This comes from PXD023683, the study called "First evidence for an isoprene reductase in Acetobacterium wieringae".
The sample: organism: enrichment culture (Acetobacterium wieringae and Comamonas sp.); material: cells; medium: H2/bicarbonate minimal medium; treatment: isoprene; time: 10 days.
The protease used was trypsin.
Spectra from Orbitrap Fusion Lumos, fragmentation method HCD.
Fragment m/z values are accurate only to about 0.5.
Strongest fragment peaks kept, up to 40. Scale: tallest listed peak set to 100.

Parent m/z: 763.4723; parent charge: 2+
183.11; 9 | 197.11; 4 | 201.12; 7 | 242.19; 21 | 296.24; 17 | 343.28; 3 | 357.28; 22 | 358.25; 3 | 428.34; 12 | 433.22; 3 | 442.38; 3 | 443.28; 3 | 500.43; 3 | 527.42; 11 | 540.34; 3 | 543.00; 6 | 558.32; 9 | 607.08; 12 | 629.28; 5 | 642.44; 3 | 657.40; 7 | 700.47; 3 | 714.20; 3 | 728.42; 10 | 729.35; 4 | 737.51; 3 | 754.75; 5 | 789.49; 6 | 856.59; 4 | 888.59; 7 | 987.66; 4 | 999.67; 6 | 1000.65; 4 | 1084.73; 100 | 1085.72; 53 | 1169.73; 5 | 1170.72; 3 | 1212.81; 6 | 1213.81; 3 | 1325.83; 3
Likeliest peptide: VTLKPVVFDVAPIK [99%]
Molecular formula: C74H124N16O18 | Precursor error: +1.4 ppm | Explained intensity: 87% | Bonds covered: 11 of 13 | Order taken from the database: P12-K14
Peak assignments: 183.11 -> b2-H2O, 201.12 -> b2, 242.19 -> y2-H2O, 296.24 -> b3-H2O, 357.28 -> y3, 358.25 -> y3 isotope, 428.34 -> y4, 442.38 -> b4, 500.43 -> b9++, 527.42 -> y5, 543.00 -> y10++, 607.08 -> y11++, 642.44 -> y6, 714.20 -> y13++, 737.51 -> b7, 754.75 -> parent-H2O++, 789.49 -> y7, 856.59 -> a8, 888.59 -> y8, 987.66 -> y9, 999.67 -> b9, 1000.65 -> b9 isotope, 1084.73 -> y10, 1085.72 -> y10 isotope, 1169.73 -> b11, 1170.72 -> b11 isotope, 1212.81 -> y11, 1213.81 -> y11 isotope, 1325.83 -> y12